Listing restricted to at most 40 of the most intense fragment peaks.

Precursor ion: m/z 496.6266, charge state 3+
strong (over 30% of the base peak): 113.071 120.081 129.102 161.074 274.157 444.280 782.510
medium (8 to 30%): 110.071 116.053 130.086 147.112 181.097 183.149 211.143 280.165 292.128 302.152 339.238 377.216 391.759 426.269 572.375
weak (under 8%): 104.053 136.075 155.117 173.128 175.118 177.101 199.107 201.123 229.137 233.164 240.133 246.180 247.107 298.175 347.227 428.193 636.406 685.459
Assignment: (+57.02)-MLSGFIPLKPTVK
Est. probability: 0.70
Observed mass: 1486.858 Da
Annotated peaks: y1 147.11, y2 246.18, y3 347.23, y4 444.28, y5 572.38, y6 685.46, y7 782.51, y7²⁺ 391.76, b2 302.15, y1-H2O 129.10, y1-NH3 130.09, y4-H2O 426.27, b4-H2O 428.19, a1 161.07, a2 274.16, internal LS-CO 173.13, internal PT-H2O 181.10, internal IP-CO 183.15, internal PT 199.11, internal LS 201.12, internal IP 211.14, internal PTV-H2O 280.17, internal SGF 292.13, internal PTV 298.18, internal PLK 339.24, internal PLKPTV 636.41, Imm-M 104.05, Imm-F 120.08

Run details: Origin (species): Rattus norvegicus. Experimental condition: method: nanoLC-MS/MS, data-dependent acquisition, label-free. Protease: trypsin.